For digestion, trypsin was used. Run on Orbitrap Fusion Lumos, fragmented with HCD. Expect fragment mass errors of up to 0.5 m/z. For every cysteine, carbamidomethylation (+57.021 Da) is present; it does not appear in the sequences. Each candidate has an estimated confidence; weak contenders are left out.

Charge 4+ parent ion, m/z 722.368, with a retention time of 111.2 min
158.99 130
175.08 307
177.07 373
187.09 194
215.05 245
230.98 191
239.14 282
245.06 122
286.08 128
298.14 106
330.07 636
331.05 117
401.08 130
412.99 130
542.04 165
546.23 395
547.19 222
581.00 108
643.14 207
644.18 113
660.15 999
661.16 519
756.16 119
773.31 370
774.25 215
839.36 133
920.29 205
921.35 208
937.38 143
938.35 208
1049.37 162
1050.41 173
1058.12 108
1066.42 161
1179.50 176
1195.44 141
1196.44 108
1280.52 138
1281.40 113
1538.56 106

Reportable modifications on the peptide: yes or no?
Modifications to report: none.

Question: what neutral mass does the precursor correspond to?
2885.443 Da, which is the difference m/z − 1.00728 multiplied by 4.

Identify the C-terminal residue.
Arginine [R].

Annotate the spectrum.
175.08 = y1; 245.06 = y3^2+; 546.23 = y4; 660.15 = y5; 773.31 = y6; 1049.37 = y8; 1058.12 = y17^2+; 1179.50 = y19^2+; 215.05 = b2; 330.07 = b3; 286.08 = y2-NH3; 187.09 = a2; 401.08 = a4; 643.14 = y5-NH3 or b11^2+; 158.99 = immonium W; 661.16 = y5 M+1; 774.25 = y6 M+1

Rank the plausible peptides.
VDDVTEIEQVRPLVDEEFINGWQR (high)

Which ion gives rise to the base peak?
m/z 660.15 is assigned as y5, that is, the last 5 residues (NGWQR), charge 1+.

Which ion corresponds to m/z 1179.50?
The peak at m/z 1179.50 is the ion y19^2+, which here means the last 19 residues (EIEQVRPLVDEEFINGWQR), charge 2+.

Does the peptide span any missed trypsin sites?
Missed cleavages: none.

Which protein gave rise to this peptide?
Uncharacterized protein ORF71 (ORF71, F1D193, Vibrio phage), residues 15 to 38.